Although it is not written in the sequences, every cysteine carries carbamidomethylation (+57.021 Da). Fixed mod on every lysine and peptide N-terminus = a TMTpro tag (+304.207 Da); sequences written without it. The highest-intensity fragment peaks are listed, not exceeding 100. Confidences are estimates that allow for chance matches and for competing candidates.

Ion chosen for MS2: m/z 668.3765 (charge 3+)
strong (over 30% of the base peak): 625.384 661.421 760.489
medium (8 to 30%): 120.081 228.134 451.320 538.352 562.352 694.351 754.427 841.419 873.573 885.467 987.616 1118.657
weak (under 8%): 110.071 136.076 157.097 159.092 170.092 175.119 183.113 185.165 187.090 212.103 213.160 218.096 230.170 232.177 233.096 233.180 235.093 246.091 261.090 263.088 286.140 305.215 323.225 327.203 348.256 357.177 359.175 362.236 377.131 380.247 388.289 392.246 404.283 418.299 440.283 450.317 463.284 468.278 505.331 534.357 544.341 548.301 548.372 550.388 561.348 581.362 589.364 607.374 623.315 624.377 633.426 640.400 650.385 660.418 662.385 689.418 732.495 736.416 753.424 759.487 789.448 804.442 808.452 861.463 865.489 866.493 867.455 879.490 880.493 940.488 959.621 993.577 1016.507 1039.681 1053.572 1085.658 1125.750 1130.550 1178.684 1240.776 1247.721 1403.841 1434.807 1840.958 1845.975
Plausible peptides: {"GTVVVLNMMESSK": "99%"}
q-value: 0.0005
From protein: Protein unc-45 homolog A (Unc45a, Q32PZ3)
Position in protein: 882-894
Precursor neutral mass: 2002.108 Da
Residues the ladder does not order: none
Peak annotations: 451.320 [y1] | 538.352 [y2] | 625.384 [y3] | 754.427 [y4] | 885.467 [y5] | 1016.507 [y6] | 1130.550 [y7] | 362.236 [b1] | 463.284 [b2] | 562.352 [b3] | 661.421 [b4] | 760.489 [b5] | 873.573 [b6] | 987.616 [b7] | 1118.657 [b8] | 607.374 [y3-H2O] | 736.416 [y4-H2O] | 867.455 [y5-H2O] | 544.341 [b3-H2O] | 534.357 [a3] | 633.426 [a4] | 732.495 [a5] | 959.621 [a7] | 185.165 [int VL-CO] | 213.160 [int VL] | 218.096 [int NM-CO] | 228.134 [int LN] | 233.096 [int ME-CO] | 235.093 [int MM-CO] | 246.091 [int NM] | 261.090 [int ME] | 263.088 [int MM] | 327.203 [int VLN] | 359.175 [int LNM] | 377.131 [int NMM] | 305.215 [tag ion]

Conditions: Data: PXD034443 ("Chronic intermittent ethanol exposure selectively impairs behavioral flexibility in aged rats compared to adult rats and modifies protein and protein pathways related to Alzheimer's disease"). The sample analysed here came from Rattus norvegicus. Recorded for this sample: material: hippocampus; time: young adult (8 weeks old at start); tmt mix: ethanol gavage and water gavage rats; fraction: 13. Enzyme: trypsin. The peptides were measured on Q Exactive HF.